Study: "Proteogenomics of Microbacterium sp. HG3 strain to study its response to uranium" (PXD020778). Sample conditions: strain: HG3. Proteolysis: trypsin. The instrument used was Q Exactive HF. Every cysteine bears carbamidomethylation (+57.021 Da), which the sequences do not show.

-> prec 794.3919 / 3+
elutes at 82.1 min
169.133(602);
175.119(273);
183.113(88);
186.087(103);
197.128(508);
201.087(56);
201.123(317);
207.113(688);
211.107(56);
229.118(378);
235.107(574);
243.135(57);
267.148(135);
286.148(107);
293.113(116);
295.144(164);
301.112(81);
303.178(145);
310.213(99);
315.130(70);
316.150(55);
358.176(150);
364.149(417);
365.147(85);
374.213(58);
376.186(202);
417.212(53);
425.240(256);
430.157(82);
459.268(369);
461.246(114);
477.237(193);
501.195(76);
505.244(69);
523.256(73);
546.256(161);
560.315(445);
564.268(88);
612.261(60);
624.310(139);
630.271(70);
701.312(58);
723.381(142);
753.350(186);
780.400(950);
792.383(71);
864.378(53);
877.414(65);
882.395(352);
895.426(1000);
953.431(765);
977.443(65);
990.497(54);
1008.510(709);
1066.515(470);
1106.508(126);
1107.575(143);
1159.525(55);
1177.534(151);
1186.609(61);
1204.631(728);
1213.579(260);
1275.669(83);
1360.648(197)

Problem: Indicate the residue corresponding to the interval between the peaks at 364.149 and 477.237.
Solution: That is a gap of 113.088, so it matches leucine or isoleucine (L/I) (residue mass 113.084).

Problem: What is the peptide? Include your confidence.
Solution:
  AYELSLDGQEAPVIDGYTGVQR - 99%

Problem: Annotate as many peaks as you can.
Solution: 169.133 (internal-PV-28), 175.119 (y1), 183.113 (internal-LS-18), 186.087 (internal-GQ), 197.128 (internal-PV), 201.087 (internal-EA), 201.123 (internal-LS), 207.113 (a2), 229.118 (internal-LD), 235.107 (b2), 243.135 (internal-EL), 286.148 (y2-17), 293.113 (internal-YE), 301.112 (internal-DGQ), 303.178 (y2), 310.213 (internal-PVI), 315.130 (internal-GQE), 316.150 (internal-SLD), 364.149 (b3), 425.240 (internal-PVID), 430.157 (internal-DGQE), 459.268 (y4), 477.237 (b4), 546.256 (b5-18), 560.315 (y5), 564.268 (b5), 723.381 (y6), 780.400 (y7), 792.383 (b7), 877.414 (y8-18), 895.426 (y8), 990.497 (y9-18), 1008.510 (y9), 1106.508 (b10), 1107.575 (y10), 1159.525 (b11-18), 1177.534 (b11), 1186.609 (y11-18), 1204.631 (y11), 1275.669 (y12)

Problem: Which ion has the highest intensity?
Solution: Peak at m/z 895.426, assigned y8: the last 8 residues (DGYTGVQR), charge 1+.

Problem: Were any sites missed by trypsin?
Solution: No, none.

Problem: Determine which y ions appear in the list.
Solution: y1, y2, y4, y5, y6, y7, y8, y9, y10, y11 and y12.

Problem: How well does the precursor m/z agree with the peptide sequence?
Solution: Calculated m/z: 794.3922; error: -0.3 ppm.